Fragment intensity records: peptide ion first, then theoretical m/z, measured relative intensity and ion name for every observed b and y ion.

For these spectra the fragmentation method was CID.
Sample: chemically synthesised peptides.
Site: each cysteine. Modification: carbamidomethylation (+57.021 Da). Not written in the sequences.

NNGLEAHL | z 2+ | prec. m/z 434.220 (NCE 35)
{469.241, 100%} (y4)
{639.346, 91%} (y6)
{582.325, 53%} (y5)
{286.115, 43%} (b3)
{340.198, 40%} (y3)
{229.093, 38%} (b2)
{399.199, 36%} (b4)
{269.161, 19%} (y2)
{368.672, 18%} (b7++)
{736.337, 9%} (b7)
{528.241, 8%} (b5)
{753.389, 6%} (y7)
{320.177, 3%} (y6++)
{132.102, 2%} (y1)
{599.278, 2%} (b6)
{235.124, 1%} (y4++)

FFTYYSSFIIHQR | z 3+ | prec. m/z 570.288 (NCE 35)
{707.859, 100%} (y11++)
{657.336, 18%} (y10++)
{295.144, 17%} (b2)
{553.320, 12%} (y4)
{781.394, 9%} (y12++)
{896.383, 8%} (b7)
{494.272, 7%} (y8++)
{575.804, 5%} (y9++)
{396.192, 4%} (b3)
{440.236, 3%} (y3)
{407.240, 2%} (y6++)
{559.255, 2%} (b4)
{303.178, 2%} (y2)
{666.405, 2%} (y5)
{450.756, 2%} (y7++)
{220.622, 1%} (y3++)
{809.350, 1%} (b6)
{333.706, 1%} (y5++)
{767.872, 1%} (b12++)
{175.119, 1%} (y1)
{813.473, 1%} (y6)
{900.505, 1%} (y7)
{277.164, 1%} (y4++)
{722.318, 1%} (b5)
{703.843, 1%} (b11++)
{987.537, 1%} (y8)
{1156.535, 1%} (b9)
{1043.451, 1%} (b8)
{1313.664, 1%} (y10)

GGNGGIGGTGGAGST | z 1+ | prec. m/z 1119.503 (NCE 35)
{664.290, 100%} (y9)
{1000.444, 51%} (b14)
{891.417, 50%} (y12)
{777.374, 29%} (y10)
{834.395, 28%} (y11)
{856.391, 27%} (b12)
{1005.460, 23%} (y13)
{607.268, 22%} (y8)
{913.412, 17%} (b13)
{550.247, 12%} (y7)
{785.354, 7%} (b11)
{728.332, 5%} (b10)
{671.311, 5%} (b9)
{449.199, 4%} (y6)
{1062.481, 2%} (y14)
{392.178, 1%} (y5)
{570.263, 1%} (b8)
{513.242, 1%} (b7)
{456.220, 1%} (b6)
{343.136, 1%} (b5)
{335.156, 1%} (y4)

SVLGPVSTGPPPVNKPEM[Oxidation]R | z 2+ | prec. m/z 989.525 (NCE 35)
{839.933, 100%} (y16++)
{1180.614, 83%} (y10)
{896.475, 77%} (y17++)
{1237.636, 55%} (y11)
{811.422, 49%} (y15++)
{548.250, 46%} (y4)
{1425.715, 31%} (y13)
{790.388, 26%} (y6)
{1338.683, 26%} (y12)
{713.361, 25%} (y13++)
{1430.800, 22%} (b15)
{1083.562, 18%} (y9)
{1656.896, 17%} (b17)
{676.345, 14%} (y5)
{322.154, 14%} (y2)
{798.436, 11%} (b9)
{1188.662, 11%} (b13)
{1302.705, 9%} (b14)
{895.488, 7%} (b10)
{889.456, 5%} (y7)
{669.845, 5%} (y12++)
{619.322, 4%} (y11++)
{1678.858, 4%} (y16)
{1621.837, 4%} (y15)
{553.334, 3%} (b6)
{454.266, 3%} (b5)
{640.366, 3%} (b7)
{1803.931, 3%} (b18)
{741.414, 3%} (b8)
{1524.784, 3%} (y14)
{542.284, 3%} (y9++)
{357.213, 2%} (b4)
{764.430, 2%} (b16++)
{451.197, 2%} (y3)
{590.811, 2%} (y10++)
{1089.594, 1%} (b12)
{902.469, 1%} (b18++)
{1527.853, 1%} (b16)
{300.192, 1%} (b3)

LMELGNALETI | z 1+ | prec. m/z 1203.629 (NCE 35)
{1072.534, 100%} (b10)
{971.487, 99%} (b9)
{842.444, 50%} (b8)
{830.462, 43%} (y8)
{959.504, 35%} (y9)
{729.360, 30%} (b7)
{717.378, 13%} (y7)
{658.323, 12%} (b6)
{1090.545, 7%} (y10)
{374.174, 5%} (b3)
{660.356, 4%} (y6)
{487.258, 4%} (b4)
{544.280, 1%} (b5)
{475.276, 1%} (y4)
{546.313, 1%} (y5)
{362.192, 1%} (y3)

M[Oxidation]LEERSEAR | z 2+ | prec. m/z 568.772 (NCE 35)
{891.388, 100%} (b7)
{246.156, 80%} (y2)
{374.191, 39%} (y6++)
{962.425, 13%} (b8)
{309.670, 9%} (y5++)
{618.332, 8%} (y5)
{462.231, 7%} (y4)
{481.716, 7%} (b8++)
{175.119, 6%} (y1)
{495.254, 6%} (y8++)
{390.169, 5%} (b3)
{747.374, 4%} (y6)
{438.712, 4%} (y7++)
{261.127, 4%} (b2)
{762.345, 4%} (b6)
{375.199, 3%} (y3)
{675.313, 2%} (b5)
{231.619, 2%} (y4++)
{338.160, 1%} (b5++)
{446.197, 1%} (b7++)
{876.417, 1%} (y7)
{989.501, 1%} (y8)

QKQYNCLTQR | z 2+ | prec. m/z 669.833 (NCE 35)
{1082.505, 100%} (y8)
{954.446, 70%} (y7)
{791.383, 42%} (y6)
{677.340, 34%} (y5)
{404.225, 31%} (y3)
{605.803, 20%} (y9++)
{517.309, 18%} (y4)
{385.219, 17%} (b3)
{541.756, 9%} (y8++)
{303.178, 8%} (y2)
{935.440, 7%} (b7)
{257.161, 7%} (b2)
{548.283, 6%} (b4)
{822.356, 3%} (b6)
{1164.547, 3%} (b9)
{1036.488, 2%} (b8)
{518.748, 1%} (b8++)
{1210.600, 1%} (y9)
{396.195, 1%} (y6++)
{477.727, 1%} (y7++)
{468.224, 1%} (b7++)
{339.174, 1%} (y5++)
{331.666, 1%} (b5++)

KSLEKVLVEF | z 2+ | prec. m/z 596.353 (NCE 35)
{897.577, 100%} (b8)
{513.813, 66%} (b9++)
{1063.603, 66%} (y9)
{798.508, 33%} (b7)
{685.424, 24%} (b6)
{976.571, 17%} (y8)
{458.261, 16%} (b4)
{295.129, 14%} (y2)
{734.445, 13%} (y6)
{586.356, 11%} (b5)
{449.292, 10%} (b8++)
{1026.619, 10%} (b9)
{863.487, 10%} (y7)
{394.197, 7%} (y3)
{507.281, 4%} (y4)
{532.305, 3%} (y9++)
{399.758, 3%} (b7++)
{329.218, 3%} (b3)
{216.134, 2%} (b2)
{606.350, 1%} (y5)
{432.247, 1%} (y7++)
{343.216, 1%} (b6++)
{367.726, 1%} (y6++)

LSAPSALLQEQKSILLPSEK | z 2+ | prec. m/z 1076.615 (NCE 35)
{460.240, 100%} (y4)
{1692.990, 95%} (b16)
{941.038, 81%} (y17++)
{976.557, 32%} (y18++)
{1579.905, 31%} (b15)
{1512.863, 28%} (y13)
{886.524, 24%} (y8)
{1271.721, 22%} (y11)
{1399.779, 22%} (y12)
{573.324, 21%} (y5)
{686.408, 19%} (y6)
{1466.821, 17%} (b14)
{1014.619, 14%} (y9)
{1142.678, 13%} (y10)
{1625.947, 10%} (y14)
{1010.552, 9%} (b10)
{799.492, 8%} (y7)
{1266.705, 8%} (b12)
{1138.610, 7%} (b11)
{1353.737, 6%} (b13)
{881.509, 6%} (b9)
{1020.073, 6%} (y19++)
{813.477, 5%} (y14++)
{640.366, 4%} (b7)
{1696.984, 4%} (y15)
{848.996, 4%} (y15++)
{363.187, 4%} (y3)
{753.451, 3%} (b8)
{369.213, 3%} (b4)
{1003.562, 3%} (b19++)
{756.935, 2%} (y13++)
{790.456, 2%} (b15++)
{1881.069, 2%} (y17)
{1784.016, 2%} (y16)
{895.525, 2%} (b17++)
{527.282, 2%} (b6)
{700.393, 1%} (y12++)
{892.512, 1%} (y16++)
{456.245, 1%} (b5)
{1790.042, 1%} (b17)
{1877.074, 1%} (b18)
{636.364, 1%} (y11++)
{677.372, 1%} (b13++)

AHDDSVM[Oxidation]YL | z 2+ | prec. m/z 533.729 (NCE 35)
{772.293, 100%} (b7)
{468.182, 87%} (b8++)
{295.165, 61%} (y2)
{935.356, 36%} (b8)
{442.201, 23%} (y3)
{625.258, 22%} (b6)
{386.650, 11%} (b7++)
{439.157, 2%} (b4)
{498.211, 2%} (y8++)
{526.189, 2%} (b5)
{628.301, 1%} (y5)
{743.328, 1%} (y6)
{541.269, 1%} (y4)
{209.103, 1%} (b2)
{313.132, 1%} (b6++)
{858.355, 1%} (y7)
{220.082, 1%} (b4++)
{324.130, 1%} (b3)
{995.414, 1%} (y8)

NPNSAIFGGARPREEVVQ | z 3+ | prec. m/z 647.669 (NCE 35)
{808.431, 100%} (y15++)
{729.397, 43%} (y13++)
{865.453, 37%} (y16++)
{764.915, 32%} (y14++)
{672.855, 31%} (y12++)
{897.966, 21%} (b17++)
{848.432, 11%} (b16++)
{856.452, 10%} (y7)
{599.320, 10%} (y11++)
{597.299, 5%} (b6)
{542.299, 4%} (y9++)
{570.810, 3%} (y10++)
{484.215, 3%} (b5)
{858.410, 3%} (b9)
{413.178, 3%} (b4)
{212.103, 2%} (b2)
{326.146, 2%} (b3)
{734.376, 2%} (b14++)
{543.278, 2%} (b11++)
{913.979, 2%} (y17++)
{246.145, 2%} (y2)
{798.898, 2%} (b15++)
{744.367, 2%} (b7)
{759.400, 1%} (y6)
{801.389, 1%} (b8)
{345.213, 1%} (y3)
{669.855, 1%} (b13++)
{474.256, 1%} (y4)
{380.203, 1%} (y6++)
{929.448, 1%} (b10)
{506.780, 1%} (y8++)
{1085.549, 1%} (b11)
{1012.553, 1%} (y8)
{1083.591, 1%} (y9)
{1140.612, 1%} (y10)
{1197.633, 1%} (y11)
{1182.601, 1%} (b12)

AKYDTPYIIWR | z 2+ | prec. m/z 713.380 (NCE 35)
{847.482, 100%} (y6)
{1226.620, 99%} (y9)
{948.530, 58%} (y7)
{1063.557, 48%} (y8)
{677.861, 23%} (y10++)
{478.230, 23%} (b4)
{579.277, 20%} (b5)
{474.282, 17%} (y3)
{1065.562, 13%} (b9)
{952.477, 12%} (b8)
{361.198, 11%} (y2)
{363.203, 10%} (b3)
{1251.641, 5%} (b10)
{587.366, 4%} (y4)
{750.430, 4%} (y5)
{676.330, 2%} (b6)
{839.393, 2%} (b7)
{200.139, 1%} (b2)
{613.814, 1%} (y9++)
{626.324, 1%} (b10++)
{533.284, 1%} (b9++)
{532.282, 1%} (y8++)
{424.245, 1%} (y6++)
{420.200, 1%} (b7++)
{338.669, 1%} (b6++)
{290.142, 1%} (b5++)
{1354.715, 1%} (y10)

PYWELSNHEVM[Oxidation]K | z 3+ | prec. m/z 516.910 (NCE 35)
{644.803, 100%} (y10++)
{726.335, 37%} (y11++)
{487.242, 13%} (y8++)
{261.123, 12%} (b2)
{551.763, 7%} (y9++)
{576.245, 5%} (b4)
{578.757, 5%} (b9++)
{701.808, 4%} (b11++)
{447.203, 3%} (b3)
{430.700, 3%} (y7++)
{393.217, 3%} (y3)
{689.329, 3%} (b5)
{973.477, 3%} (y8)
{330.163, 3%} (y5++)
{659.318, 2%} (y5)
{860.393, 2%} (y7)
{628.291, 2%} (b10++)
{294.148, 2%} (y2)
{387.184, 1%} (y6++)
{773.361, 1%} (y6)
{522.259, 1%} (y4)
{776.361, 1%} (b6)
{197.112, 1%} (y3++)
{1102.520, 1%} (y9)
{147.113, 1%} (y1)
{1255.574, 1%} (b10)
{890.404, 1%} (b7)
{1156.506, 1%} (b9)
{1027.463, 1%} (b8)
{1288.599, 1%} (y10)

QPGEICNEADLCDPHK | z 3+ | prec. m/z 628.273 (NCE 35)
{679.777, 100%} (y11++)
{736.319, 48%} (y12++)
{599.761, 19%} (y10++)
{829.351, 18%} (y14++)
{884.393, 10%} (y7)
{656.282, 9%} (y5)
{385.187, 9%} (y6++)
{381.224, 7%} (y3)
{478.219, 7%} (y8++)
{769.366, 5%} (y6)
{955.430, 5%} (y8)
{496.251, 5%} (y4)
{442.700, 3%} (y7++)
{868.854, 3%} (b15++)
{800.840, 2%} (y13++)
{542.740, 2%} (y9++)
{525.267, 2%} (b5)
{226.119, 1%} (b2)
{685.297, 1%} (b6)
{1114.447, 1%} (b10)
{928.383, 1%} (b8)
{328.645, 1%} (y5++)
{284.172, 1%} (y2)
{412.183, 1%} (b4)
{999.420, 1%} (b9)
{283.140, 1%} (b3)
{1084.473, 1%} (y9)
{1198.516, 1%} (y10)
{799.340, 1%} (b7)
{248.629, 1%} (y4++)
{1227.531, 1%} (b11)
{191.116, 1%} (y3++)
{1600.673, 1%} (y13)